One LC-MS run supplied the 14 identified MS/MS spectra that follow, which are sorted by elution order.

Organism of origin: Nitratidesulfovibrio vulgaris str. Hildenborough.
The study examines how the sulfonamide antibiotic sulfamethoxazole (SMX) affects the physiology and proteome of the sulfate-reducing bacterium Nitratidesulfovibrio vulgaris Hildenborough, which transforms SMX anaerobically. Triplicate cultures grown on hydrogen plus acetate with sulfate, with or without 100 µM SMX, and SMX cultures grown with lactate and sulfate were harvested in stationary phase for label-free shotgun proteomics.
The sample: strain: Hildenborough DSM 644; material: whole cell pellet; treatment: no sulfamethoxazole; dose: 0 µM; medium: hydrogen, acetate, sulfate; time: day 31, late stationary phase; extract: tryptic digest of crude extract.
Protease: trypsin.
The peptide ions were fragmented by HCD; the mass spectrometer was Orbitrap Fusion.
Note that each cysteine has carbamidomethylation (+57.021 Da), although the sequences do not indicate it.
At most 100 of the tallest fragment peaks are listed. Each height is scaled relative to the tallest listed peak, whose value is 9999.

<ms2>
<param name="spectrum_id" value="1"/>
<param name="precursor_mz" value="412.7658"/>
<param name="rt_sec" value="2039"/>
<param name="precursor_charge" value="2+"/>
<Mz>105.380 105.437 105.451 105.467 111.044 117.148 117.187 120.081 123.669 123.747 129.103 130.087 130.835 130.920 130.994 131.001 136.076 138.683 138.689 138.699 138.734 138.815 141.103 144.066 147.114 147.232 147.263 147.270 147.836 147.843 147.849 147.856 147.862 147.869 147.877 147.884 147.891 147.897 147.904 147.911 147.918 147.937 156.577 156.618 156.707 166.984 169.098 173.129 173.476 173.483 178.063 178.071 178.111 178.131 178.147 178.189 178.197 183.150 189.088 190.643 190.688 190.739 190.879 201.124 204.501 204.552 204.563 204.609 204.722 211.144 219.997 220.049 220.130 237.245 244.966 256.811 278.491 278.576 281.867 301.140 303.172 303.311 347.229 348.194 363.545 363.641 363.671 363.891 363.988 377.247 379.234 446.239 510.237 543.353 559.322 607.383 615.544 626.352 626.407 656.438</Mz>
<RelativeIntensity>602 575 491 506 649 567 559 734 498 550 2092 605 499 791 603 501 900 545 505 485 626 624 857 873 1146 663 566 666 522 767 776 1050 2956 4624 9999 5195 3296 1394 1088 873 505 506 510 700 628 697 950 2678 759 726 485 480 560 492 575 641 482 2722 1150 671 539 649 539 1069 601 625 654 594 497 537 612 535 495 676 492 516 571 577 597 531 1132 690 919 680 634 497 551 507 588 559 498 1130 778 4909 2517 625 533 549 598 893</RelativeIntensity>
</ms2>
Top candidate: APLPVTVK (90%)
Chemical formula: C39H69N9O10
Assignments: {"y1": 147.11, "y3": 347.23, "y5": 543.35, "y6": 656.44, "y7++": 377.25, "b2": 169.10, "b4": 379.23, "y1-H2O": 129.10, "y1-NH3": 130.09, "a2": 141.10}

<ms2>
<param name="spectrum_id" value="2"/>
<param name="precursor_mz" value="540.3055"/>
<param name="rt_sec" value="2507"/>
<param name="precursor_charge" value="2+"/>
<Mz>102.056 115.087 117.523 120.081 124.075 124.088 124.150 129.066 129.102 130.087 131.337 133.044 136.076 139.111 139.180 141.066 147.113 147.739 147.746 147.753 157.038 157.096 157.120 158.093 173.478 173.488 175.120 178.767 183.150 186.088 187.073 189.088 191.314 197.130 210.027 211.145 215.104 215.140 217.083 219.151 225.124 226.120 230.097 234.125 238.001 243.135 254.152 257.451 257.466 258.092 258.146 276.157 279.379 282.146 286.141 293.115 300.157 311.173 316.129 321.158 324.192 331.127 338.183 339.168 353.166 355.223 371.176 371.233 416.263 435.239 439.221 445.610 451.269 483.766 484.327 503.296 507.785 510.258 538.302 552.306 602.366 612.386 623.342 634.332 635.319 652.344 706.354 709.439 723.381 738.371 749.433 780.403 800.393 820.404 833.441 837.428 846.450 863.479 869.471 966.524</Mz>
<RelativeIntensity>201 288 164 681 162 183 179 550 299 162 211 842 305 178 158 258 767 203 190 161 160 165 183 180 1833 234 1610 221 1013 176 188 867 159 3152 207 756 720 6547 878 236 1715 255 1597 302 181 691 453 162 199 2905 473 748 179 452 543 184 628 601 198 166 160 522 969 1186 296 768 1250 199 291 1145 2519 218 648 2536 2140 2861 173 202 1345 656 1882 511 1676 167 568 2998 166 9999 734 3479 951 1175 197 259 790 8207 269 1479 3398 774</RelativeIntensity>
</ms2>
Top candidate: LPCPQPVLR (99%)
Chemical formula: C48H82N14O12S
Assignments: {"y1": 175.12, "y4": 484.33, "y5": 612.39, "y6": 709.44, "y6++": 355.22, "y7": 869.47, "y7++": 435.24, "y8": 966.52, "y8++": 483.77, "b2": 211.15, "b3": 371.18, "y1-NH3": 158.09, "b3-H2O": 353.17, "a2": 183.15, "immonium C(cam)": 133.04}

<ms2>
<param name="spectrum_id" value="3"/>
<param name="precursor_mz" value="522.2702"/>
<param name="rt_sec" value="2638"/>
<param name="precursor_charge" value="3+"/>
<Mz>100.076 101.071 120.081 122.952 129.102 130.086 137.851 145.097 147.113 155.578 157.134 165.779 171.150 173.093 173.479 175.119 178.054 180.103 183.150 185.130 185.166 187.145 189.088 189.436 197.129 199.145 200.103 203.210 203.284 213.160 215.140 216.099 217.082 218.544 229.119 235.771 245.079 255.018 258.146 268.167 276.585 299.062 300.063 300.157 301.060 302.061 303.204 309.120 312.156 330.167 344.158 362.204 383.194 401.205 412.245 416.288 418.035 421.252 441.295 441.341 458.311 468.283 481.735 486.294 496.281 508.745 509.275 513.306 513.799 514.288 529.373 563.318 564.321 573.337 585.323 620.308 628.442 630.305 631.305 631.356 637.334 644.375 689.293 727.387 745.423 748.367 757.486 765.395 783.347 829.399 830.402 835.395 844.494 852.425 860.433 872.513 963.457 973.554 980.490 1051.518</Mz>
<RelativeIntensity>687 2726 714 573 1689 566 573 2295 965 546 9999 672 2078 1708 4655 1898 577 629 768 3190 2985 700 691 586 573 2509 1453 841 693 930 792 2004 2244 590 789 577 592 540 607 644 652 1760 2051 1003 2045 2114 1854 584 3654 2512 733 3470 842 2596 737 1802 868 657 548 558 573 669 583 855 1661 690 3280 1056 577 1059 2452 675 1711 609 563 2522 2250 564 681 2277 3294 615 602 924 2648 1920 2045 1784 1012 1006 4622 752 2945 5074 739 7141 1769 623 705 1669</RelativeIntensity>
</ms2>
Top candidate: ALDTLAQSQQFSQK (99%)
Chemical formula: C67H109N19O24
Assignments: {"y1": 147.11, "y3": 362.20, "y4": 509.28, "y5": 637.33, "y6": 765.40, "y6++": 383.19, "y7": 852.43, "y8": 980.49, "y9": 1051.52, "b2": 185.13, "b3": 300.16, "b4": 401.21, "b5": 514.29, "b6": 585.32, "y1-H2O": 129.10, "y1-NH3": 130.09, "y2-NH3": 258.15, "y3-NH3++": 173.09, "y5-NH3": 620.31, "y6-NH3": 748.37, "y7-NH3": 835.40, "y8-NH3": 963.46, "y8-H2O++": 481.74, "b5-H2O": 496.28, "a2": 157.13, "a5": 486.29, "internal LDT-H2O": 312.16, "internal LDT": 330.17, "internal QSQ": 344.16, "immonium Q": 101.07, "immonium F": 120.08}
Likely interfering peptide: ATDEVLLGVK (2+, m/z 522.80): y3 303.20, y4 416.29, y5 529.37, y6 628.44, y7 757.49, y8 872.51, y9 973.55

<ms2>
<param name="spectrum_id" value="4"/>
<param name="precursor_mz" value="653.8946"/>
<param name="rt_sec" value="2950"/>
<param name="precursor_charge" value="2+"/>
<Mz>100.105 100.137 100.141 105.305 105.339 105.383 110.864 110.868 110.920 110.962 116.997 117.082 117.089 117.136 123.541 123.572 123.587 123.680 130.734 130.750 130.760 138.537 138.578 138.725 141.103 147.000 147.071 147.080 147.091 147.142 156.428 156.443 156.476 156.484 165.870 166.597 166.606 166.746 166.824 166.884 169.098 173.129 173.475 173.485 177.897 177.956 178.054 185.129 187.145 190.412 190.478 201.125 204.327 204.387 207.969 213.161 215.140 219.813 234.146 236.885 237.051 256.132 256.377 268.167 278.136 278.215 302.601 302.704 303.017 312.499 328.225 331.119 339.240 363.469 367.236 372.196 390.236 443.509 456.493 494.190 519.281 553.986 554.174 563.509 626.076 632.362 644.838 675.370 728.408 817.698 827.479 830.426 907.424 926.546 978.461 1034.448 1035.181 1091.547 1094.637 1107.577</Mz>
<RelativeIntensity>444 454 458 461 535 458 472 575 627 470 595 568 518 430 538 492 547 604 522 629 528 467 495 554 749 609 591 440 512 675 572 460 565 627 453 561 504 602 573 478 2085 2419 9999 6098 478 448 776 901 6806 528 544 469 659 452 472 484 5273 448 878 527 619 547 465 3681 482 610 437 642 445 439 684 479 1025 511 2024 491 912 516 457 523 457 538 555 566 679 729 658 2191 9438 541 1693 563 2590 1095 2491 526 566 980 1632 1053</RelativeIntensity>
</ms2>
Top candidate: LVPAVVPQGSIAR (90%)
Chemical formula: C59H103N17O16
Assignments: {"y7": 728.41, "y8": 827.48, "y9": 926.55, "y11": 1094.64, "b2": 213.16}

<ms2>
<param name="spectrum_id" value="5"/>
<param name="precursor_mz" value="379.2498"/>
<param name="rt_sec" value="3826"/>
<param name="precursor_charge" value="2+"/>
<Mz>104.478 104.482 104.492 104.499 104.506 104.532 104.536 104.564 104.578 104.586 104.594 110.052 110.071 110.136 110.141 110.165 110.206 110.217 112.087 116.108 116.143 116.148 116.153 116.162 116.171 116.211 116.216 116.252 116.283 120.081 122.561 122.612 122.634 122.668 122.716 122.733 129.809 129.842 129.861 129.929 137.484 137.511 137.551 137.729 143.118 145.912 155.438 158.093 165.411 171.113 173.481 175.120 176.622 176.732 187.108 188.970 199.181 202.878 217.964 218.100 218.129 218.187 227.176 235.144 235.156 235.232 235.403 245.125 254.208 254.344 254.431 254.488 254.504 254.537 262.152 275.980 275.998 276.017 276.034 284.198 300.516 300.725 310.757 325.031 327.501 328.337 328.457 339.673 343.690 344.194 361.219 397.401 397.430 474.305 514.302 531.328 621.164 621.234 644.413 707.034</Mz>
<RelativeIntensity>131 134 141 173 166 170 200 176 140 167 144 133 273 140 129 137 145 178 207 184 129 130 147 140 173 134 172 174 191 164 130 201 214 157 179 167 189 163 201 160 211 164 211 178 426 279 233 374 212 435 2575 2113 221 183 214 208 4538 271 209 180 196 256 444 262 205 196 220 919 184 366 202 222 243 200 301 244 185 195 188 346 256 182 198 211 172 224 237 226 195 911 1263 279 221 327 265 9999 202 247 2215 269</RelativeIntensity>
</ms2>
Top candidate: LLGIVSR (99%)
Chemical formula: C34H64N10O9
Assignments: {"y1": 175.12, "y2": 262.15, "y3": 361.22, "y4": 474.31, "y5": 531.33, "y6": 644.41, "b2": 227.18, "b3": 284.20, "y1-NH3": 158.09, "y2-NH3": 245.13, "y3-NH3": 344.19, "y5-NH3": 514.30, "a2": 199.18, "internal LG-CO": 143.12, "internal LG": 171.11, "internal VS": 187.11, "immonium R-NH3": 112.09}

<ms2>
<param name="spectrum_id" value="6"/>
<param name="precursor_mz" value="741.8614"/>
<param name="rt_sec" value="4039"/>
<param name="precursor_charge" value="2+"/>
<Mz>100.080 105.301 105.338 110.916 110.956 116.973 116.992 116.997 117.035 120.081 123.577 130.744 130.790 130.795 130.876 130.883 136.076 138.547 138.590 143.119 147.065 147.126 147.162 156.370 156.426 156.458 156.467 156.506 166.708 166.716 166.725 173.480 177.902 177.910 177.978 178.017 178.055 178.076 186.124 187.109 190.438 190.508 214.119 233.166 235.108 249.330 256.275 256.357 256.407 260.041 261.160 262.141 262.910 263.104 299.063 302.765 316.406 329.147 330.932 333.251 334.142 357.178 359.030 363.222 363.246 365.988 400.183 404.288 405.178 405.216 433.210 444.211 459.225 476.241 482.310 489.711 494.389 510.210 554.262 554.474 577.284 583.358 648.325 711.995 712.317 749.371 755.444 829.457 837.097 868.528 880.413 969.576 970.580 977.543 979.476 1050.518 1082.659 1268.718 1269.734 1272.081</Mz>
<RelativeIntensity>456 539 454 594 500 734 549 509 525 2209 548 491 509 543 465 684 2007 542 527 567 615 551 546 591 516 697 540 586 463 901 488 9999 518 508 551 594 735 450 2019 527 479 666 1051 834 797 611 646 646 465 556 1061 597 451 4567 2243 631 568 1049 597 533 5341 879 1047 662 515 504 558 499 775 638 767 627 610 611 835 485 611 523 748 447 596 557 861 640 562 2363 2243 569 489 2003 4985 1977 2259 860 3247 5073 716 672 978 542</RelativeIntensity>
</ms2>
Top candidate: FDAVAVMTATDVDK (99%)
Chemical formula: C64H103N15O23S
Assignments: {"y2": 262.14, "y4": 476.24, "y5": 577.28, "y6": 648.33, "y7": 749.37, "y8": 880.41, "y9": 979.48, "y10": 1050.52, "b2": 263.10, "b3": 334.14, "b4": 433.21, "a2": 235.11, "a4": 405.22, "internal DAVA": 357.18, "immonium F": 120.08}

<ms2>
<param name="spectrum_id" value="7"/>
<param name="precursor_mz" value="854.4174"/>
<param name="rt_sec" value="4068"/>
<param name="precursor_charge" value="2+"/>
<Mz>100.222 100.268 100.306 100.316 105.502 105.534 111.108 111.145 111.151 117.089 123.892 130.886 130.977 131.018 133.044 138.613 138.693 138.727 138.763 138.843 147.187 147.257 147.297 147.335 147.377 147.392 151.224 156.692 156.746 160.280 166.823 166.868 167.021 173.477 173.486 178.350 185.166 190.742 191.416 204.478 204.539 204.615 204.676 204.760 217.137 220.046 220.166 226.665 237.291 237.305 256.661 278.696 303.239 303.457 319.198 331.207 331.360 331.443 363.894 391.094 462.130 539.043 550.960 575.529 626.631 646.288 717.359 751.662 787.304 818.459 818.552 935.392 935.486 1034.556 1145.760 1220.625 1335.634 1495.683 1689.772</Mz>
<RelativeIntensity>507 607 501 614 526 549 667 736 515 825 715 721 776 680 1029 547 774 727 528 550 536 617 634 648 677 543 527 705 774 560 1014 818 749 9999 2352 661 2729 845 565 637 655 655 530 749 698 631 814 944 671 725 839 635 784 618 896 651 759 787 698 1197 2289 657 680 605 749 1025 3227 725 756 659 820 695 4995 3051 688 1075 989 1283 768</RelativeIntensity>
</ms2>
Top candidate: VLCDDAVCTLELTAK (90%)
Chemical formula: C71H122N18O26S2
Assignments: {"y3": 319.20, "y8": 935.49, "y9": 1034.56, "y11": 1220.63, "y12": 1335.63, "y13": 1495.68, "a2": 185.17, "immonium C(cam)": 133.04}

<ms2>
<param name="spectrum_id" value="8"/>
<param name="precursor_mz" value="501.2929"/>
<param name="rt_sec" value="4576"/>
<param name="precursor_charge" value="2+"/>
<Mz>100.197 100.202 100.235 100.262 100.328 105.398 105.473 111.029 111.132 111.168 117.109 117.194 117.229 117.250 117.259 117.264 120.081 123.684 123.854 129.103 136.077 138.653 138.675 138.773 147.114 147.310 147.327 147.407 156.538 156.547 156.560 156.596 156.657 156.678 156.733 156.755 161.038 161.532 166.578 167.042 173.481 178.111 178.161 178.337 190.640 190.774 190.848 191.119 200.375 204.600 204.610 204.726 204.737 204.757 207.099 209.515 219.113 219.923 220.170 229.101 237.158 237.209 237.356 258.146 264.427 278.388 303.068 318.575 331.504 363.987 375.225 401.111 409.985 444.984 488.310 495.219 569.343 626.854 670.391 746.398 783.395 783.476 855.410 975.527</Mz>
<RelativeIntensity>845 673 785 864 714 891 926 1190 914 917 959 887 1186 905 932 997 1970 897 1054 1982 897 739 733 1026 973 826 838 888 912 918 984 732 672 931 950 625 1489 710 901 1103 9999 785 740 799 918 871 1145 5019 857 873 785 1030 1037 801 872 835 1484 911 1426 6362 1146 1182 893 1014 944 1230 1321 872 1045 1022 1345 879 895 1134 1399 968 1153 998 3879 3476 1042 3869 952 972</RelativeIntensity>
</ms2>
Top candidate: AFLTTLHAK (98%)
Chemical formula: C47H76N12O12
Assignments: {"y1": 147.11, "y5": 569.34, "y6": 670.39, "y7": 783.48, "b2": 219.11, "y1-H2O": 129.10, "a2": 191.12, "immonium F": 120.08}

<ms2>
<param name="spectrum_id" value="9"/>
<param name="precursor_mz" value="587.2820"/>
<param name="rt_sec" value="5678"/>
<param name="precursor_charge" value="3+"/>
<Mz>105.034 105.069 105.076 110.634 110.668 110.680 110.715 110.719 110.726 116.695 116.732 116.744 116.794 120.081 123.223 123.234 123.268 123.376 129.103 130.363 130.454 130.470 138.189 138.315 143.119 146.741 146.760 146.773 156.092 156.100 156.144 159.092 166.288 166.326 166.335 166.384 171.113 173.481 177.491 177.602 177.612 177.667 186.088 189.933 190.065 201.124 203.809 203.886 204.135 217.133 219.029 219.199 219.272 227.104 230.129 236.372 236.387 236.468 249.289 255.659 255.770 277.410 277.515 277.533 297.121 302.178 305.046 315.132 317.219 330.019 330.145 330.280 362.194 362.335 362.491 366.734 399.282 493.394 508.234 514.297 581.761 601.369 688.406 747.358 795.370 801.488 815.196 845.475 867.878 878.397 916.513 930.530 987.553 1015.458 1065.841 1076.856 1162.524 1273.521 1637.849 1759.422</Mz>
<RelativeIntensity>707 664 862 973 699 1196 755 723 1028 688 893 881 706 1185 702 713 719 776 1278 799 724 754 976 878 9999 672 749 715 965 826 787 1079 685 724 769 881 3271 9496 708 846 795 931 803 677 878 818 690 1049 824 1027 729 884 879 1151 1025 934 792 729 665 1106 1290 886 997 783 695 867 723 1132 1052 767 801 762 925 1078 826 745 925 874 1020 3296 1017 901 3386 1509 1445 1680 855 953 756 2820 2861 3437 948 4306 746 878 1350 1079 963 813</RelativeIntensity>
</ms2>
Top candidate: AVEANIFHMGEEDLGK (90%)
Chemical formula: C76H118N20O26S
Assignments: {"y2": 204.14, "y3": 317.22, "y7": 747.36, "y8": 878.40, "y9": 1015.46, "y9++": 508.23, "y10": 1162.52, "y10++": 581.76, "y14++": 795.37, "b2": 171.11, "y1-H2O": 129.10, "a2": 143.12, "internal EAN-H2O": 297.12, "internal EAN": 315.13, "immonium F": 120.08}
Likely interfering peptide: FPELSAELLR (2+, m/z 587.83): y5 601.37, y6 688.41, y7 801.49, y8 930.53

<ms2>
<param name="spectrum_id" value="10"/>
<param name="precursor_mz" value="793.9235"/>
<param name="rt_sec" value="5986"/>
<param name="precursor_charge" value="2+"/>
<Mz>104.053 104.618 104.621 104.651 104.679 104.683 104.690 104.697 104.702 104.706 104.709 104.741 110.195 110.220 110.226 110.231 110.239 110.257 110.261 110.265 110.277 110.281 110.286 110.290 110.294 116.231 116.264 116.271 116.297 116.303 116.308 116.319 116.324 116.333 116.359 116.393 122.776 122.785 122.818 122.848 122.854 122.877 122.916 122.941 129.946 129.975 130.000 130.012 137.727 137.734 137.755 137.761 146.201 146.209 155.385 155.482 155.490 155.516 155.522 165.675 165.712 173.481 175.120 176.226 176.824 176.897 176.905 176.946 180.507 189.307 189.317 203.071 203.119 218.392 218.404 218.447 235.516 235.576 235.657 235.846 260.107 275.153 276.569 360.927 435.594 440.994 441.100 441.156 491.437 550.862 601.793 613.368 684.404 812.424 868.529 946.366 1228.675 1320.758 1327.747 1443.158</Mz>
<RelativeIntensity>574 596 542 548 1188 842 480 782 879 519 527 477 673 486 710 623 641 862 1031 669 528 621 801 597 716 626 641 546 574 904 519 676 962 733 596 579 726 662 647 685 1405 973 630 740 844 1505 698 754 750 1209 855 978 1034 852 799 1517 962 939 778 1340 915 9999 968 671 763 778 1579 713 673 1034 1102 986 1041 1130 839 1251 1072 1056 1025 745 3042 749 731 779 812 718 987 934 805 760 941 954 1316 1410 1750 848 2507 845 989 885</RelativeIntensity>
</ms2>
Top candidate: MQVCSLALAPLLDR (90%)
Chemical formula: C68H119N19O20S2
Assignments: {"y1": 175.12, "y5": 613.37, "y6": 684.40, "y8": 868.53, "y11": 1228.68, "y12": 1327.75, "b2": 260.11, "immonium M": 104.05}

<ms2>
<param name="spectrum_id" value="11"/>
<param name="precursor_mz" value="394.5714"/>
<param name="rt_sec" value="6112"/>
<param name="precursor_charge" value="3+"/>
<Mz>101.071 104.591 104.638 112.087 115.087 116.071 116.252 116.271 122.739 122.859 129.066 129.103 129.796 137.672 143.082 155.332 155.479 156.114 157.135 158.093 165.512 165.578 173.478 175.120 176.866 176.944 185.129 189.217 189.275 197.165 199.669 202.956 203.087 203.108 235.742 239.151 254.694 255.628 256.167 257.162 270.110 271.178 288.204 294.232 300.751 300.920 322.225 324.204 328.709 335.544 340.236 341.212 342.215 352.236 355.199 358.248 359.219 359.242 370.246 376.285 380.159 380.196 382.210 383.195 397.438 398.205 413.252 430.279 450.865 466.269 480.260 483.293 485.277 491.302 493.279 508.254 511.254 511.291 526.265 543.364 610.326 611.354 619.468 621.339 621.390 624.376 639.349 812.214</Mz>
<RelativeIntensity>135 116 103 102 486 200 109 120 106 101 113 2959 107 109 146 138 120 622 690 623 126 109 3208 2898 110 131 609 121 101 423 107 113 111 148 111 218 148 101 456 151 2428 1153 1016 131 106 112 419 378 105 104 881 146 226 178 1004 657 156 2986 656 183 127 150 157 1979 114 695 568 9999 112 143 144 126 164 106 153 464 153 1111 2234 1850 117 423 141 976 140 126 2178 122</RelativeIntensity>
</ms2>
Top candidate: GAKPGDLLAALR (99%)
Chemical formula: C52H92N16O15
Assignments: {"y1": 175.12, "y2": 288.20, "y3": 359.24, "y4": 430.28, "y5": 543.36, "b2": 129.07, "b3": 257.16, "b6": 526.27, "b7": 639.35, "y1-NH3": 158.09, "y2-NH3": 271.18, "y3-NH3": 342.22, "y4-NH3": 413.25, "b3-H2O": 239.15, "b6-H2O": 508.25, "b7-H2O": 621.34, "a2": 101.07, "a7": 611.35, "internal AA-CO": 115.09, "internal AA": 143.08, "internal LA-CO": 157.14, "internal LA": 185.13, "internal LAA": 256.17, "internal PGD": 270.11, "internal PGDL": 383.20, "internal KPGD": 398.21, "immonium R-NH3": 112.09}

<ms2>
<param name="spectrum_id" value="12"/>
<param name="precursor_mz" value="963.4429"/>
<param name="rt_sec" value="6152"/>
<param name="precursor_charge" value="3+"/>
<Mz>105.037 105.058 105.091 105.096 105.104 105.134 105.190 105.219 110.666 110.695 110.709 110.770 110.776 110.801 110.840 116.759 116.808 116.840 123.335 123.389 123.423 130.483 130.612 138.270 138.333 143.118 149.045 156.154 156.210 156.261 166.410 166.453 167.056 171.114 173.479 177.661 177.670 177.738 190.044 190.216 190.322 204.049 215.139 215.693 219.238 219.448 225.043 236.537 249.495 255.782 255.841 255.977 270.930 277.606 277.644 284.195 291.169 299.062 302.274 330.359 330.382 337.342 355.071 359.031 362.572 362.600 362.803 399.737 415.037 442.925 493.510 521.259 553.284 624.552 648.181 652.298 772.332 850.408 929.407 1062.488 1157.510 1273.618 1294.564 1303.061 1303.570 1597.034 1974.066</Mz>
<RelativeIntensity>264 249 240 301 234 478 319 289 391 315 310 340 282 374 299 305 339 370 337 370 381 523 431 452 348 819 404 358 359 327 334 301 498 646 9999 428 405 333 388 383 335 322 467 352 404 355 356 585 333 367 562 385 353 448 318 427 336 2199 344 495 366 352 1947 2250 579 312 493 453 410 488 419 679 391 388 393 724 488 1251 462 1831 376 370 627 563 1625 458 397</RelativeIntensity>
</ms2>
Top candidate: GIIPGTINHETPDPECDLNYMTEGSK (90%)
Chemical formula: C122H190N32O45S2
Assignments: {"y3": 291.17, "y5": 521.26, "y6": 652.30, "y8": 929.41, "y10": 1157.51, "y13++": 772.33, "y23++": 1303.06, "b2": 171.11, "b3": 284.20, "y23-NH3++": 1294.56, "a2": 143.12, "y23++ isotope": 1303.57}

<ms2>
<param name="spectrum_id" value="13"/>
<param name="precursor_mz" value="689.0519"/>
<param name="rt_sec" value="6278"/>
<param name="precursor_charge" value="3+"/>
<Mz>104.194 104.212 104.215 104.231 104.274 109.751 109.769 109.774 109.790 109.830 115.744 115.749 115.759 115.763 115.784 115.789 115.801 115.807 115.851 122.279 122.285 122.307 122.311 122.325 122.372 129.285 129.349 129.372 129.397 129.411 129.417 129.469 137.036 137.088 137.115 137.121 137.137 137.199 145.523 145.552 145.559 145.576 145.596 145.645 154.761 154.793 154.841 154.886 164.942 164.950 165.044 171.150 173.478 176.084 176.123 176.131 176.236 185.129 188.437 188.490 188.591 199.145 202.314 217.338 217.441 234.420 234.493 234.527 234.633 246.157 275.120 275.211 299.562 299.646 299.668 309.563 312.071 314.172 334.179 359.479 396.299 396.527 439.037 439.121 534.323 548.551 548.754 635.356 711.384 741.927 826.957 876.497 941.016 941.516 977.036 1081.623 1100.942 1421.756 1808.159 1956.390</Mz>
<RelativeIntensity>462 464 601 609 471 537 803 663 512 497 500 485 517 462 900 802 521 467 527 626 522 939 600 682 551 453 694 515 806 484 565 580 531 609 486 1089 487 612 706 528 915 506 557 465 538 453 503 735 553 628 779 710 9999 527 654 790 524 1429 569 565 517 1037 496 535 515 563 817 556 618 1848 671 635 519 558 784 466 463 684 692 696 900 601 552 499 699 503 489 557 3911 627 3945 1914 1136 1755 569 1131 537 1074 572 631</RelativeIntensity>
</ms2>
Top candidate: LAEVGNLVSDGRPILGLDAR (90%)
Chemical formula: C89H153N27O29
Assignments: {"y2": 246.16, "y10++": 534.32, "y12++": 635.36, "y16++": 826.96, "y17++": 876.50, "y18++": 941.02, "b2": 185.13, "b3": 314.17, "b14": 1421.76, "b14++": 711.38, "y18++ isotope": 941.52}

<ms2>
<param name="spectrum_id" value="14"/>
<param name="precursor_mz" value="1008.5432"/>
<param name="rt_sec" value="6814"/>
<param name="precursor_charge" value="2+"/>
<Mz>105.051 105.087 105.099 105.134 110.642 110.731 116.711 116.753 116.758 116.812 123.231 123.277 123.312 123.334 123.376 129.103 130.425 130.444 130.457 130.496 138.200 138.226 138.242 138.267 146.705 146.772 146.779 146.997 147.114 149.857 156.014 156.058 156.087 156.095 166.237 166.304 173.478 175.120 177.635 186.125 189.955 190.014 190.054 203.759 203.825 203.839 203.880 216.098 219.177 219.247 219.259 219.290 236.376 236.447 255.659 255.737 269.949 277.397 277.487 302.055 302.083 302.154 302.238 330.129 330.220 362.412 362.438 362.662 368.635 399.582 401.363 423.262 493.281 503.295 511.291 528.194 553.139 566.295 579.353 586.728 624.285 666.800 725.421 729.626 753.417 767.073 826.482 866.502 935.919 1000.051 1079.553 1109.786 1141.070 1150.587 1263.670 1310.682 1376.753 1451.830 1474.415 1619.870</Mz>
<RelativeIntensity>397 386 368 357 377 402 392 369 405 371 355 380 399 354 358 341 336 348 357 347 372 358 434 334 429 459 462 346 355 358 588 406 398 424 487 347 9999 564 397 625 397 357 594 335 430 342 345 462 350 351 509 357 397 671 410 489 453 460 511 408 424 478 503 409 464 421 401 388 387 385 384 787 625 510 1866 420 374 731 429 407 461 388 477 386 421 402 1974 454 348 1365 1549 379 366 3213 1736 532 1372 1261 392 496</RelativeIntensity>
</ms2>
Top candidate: [Gln->pyro-Glu]-QTGKLELIASENFVSAAVR (90%)
Chemical formula: C89H146N24O29
Assignments: {"y1": 175.12, "y5": 503.30, "y10": 1079.55, "y11": 1150.59, "y12": 1263.67, "y13": 1376.75, "b5": 511.29, "b7": 753.42, "b8": 866.50, "b5-H2O": 493.28, "a7": 725.42}